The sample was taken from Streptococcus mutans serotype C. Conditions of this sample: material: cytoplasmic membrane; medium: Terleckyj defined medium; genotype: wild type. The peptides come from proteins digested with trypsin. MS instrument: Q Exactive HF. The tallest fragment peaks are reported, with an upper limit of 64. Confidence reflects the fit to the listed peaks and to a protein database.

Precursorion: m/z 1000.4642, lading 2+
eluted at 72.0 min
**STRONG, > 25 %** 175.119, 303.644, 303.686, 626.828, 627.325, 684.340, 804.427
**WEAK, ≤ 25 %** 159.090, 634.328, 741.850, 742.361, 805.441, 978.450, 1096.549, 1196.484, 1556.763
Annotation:
- 684.340: y11 2+
- 627.325: y10 2+ isotope
- 175.119: y1
- 626.828: y10 2+
- 804.427: y7
- 741.850: y12 2+
- 1096.549: y9
- 1196.484: b10
- 634.328: y5
- 159.090: Imm-W
Proposed sequence: GLMTDDDRYEAVTATWR (prob. 90%)
PTMs: none; Molecular formula: C85H130N24O30S; Monoisotopic mass: 1998.9105 Da; Bond coverage: 7 of 16; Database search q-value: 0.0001; From protein: DNA-directed RNA polymerase subunit beta' (rpoC, Q8DS47)